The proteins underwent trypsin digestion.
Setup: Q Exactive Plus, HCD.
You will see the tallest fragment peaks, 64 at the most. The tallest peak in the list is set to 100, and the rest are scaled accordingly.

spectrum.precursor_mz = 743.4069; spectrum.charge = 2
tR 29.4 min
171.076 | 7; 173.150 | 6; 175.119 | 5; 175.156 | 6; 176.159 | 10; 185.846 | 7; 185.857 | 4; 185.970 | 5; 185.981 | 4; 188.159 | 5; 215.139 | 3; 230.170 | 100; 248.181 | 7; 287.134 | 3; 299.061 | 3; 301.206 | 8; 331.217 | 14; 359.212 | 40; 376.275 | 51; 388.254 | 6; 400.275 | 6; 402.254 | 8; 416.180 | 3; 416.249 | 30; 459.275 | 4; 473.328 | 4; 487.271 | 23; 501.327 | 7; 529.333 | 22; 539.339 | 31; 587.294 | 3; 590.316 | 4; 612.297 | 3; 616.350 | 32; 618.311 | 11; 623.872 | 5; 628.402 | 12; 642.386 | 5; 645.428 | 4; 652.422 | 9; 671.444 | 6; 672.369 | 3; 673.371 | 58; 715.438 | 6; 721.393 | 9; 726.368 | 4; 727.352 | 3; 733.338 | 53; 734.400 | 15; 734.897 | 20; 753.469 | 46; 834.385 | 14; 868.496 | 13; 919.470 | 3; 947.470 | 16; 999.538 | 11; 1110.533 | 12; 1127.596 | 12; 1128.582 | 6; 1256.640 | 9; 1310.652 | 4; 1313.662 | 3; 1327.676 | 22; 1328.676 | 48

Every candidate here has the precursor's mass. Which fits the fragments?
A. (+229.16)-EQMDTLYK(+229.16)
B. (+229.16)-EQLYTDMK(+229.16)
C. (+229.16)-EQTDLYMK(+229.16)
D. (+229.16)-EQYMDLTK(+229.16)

The answer is A. How many b and y ions match? 14 for A, 6 for B, 6 for C and 6 for D.

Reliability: near certain
Fragment ions: 376.275 y1; 539.339 y2; 652.422 y3; 753.469 y4; 868.496 y5; 999.538 y6; 1127.596 y7; 359.212 b1; 487.271 b2; 618.311 b3; 733.338 b4; 834.385 b5; 947.470 b6; 1110.533 b7; 331.217 a1; 459.275 a2; 590.316 a3; 919.470 a6; 734.400 prec-18(2+); 734.897 prec-17(2+); 215.139 int. TL; 230.170 whole tag